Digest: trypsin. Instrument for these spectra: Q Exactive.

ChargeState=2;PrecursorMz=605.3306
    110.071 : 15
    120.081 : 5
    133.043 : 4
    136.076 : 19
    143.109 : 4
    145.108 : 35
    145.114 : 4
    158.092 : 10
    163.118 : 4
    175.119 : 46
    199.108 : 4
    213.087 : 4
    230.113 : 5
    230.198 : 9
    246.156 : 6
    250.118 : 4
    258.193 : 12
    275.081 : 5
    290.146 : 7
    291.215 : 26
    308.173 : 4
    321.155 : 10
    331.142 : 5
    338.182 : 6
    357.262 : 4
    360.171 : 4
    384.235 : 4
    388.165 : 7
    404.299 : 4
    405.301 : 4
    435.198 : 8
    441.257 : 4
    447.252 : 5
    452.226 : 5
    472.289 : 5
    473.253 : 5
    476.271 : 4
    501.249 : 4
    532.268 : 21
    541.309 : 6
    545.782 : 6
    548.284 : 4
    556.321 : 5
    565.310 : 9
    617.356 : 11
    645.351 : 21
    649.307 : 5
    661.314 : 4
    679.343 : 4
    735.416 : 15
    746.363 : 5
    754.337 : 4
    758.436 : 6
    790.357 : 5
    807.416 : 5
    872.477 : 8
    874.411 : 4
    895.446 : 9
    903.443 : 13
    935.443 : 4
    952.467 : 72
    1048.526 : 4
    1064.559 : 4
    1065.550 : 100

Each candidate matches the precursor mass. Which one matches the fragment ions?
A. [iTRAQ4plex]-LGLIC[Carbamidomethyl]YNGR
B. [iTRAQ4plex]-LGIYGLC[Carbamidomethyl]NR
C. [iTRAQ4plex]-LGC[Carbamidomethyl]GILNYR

[iTRAQ4plex]-LGC[Carbamidomethyl]GILNYR, candidate C. For the b and y ions, the match counts are 4 for A, 4 for B and 12 for C.

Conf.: high
Matched peaks: immonium C(cam) = 133.043; immonium Y = 136.076; tag ion = 145.108; y1-NH3 = 158.092; y1 = 175.119; a1 = 230.198; b1 = 258.193; internal-GC[Carbamidomethyl]G = 275.081; y2-NH3 = 321.155; internal-C[Carbamidomethyl]GI = 331.142; y2 = 338.182; internal-GC[Carbamidomethyl]GI = 388.165; y3-NH3 = 435.198; a3 = 447.252; y3 = 452.226; b4 = 532.268; y4-NH3 = 548.284; y4 = 565.310; a5 = 617.356; b5 = 645.351; y6 = 735.416; b6 = 758.436; b7 = 872.477; y7 = 895.446; y8-NH3 = 935.443; y8 = 952.467